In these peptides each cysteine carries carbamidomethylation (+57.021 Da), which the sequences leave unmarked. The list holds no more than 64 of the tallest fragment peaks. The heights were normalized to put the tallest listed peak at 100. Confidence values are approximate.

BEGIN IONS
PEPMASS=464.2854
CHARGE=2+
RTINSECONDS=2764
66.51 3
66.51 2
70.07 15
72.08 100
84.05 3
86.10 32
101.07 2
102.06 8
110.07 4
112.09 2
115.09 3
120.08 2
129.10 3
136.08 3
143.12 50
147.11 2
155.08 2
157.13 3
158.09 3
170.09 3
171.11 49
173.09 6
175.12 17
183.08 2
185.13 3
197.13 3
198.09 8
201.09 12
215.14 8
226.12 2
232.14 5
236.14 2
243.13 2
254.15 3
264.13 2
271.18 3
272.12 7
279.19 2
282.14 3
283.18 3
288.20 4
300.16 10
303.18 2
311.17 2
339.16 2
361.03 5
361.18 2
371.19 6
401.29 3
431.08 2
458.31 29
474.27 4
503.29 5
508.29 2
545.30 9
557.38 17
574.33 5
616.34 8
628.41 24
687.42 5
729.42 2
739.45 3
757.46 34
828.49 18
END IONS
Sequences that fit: {"VAEAVGLIR": 0.99}
Modifications: none
Theoretical neutral mass: 926.5549 Da
Precursor error: +1.4 ppm
Intensity explained: 75%
Cleavages seen: 8 of 8
Protein match: Peptidase M16 domain protein (Pden_2714, A1B5K4)
Protein positions: 332-340
Measured neutral mass: 926.556 Da
Ion assignments:
175.12	y1 +R
288.20	y2 +I
401.29	y3 +L
458.31	y4 +G
557.38	y5 +V
279.19	y5++
628.41	y6 +A
757.46	y7 +E
828.49	y8 +A
171.11	b2 +VA
300.16	b3 +E
371.19	b4 +A
158.09	y1-NH3
271.18	y2-NH3
739.45	y7-H2O
282.14	b3-H2O
143.12	a2
173.09	internal-AE-CO
183.08	internal-AE-H2O
201.09	internal-AE
272.12	internal-AEA
72.08	imm. V
84.05	imm. E-H2O
86.10	imm. L/I
102.06	imm. E
112.09	imm. R-NH3

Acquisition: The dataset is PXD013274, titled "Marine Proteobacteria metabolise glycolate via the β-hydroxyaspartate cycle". Sample organism: Paracoccus denitrificans PD1222. The sample: strain: PD1222; material: cells; time: mid-exponential phase; extract: SDS lysate, tryptic peptides (SP3). Digested with trypsin. Recorded on Q Exactive.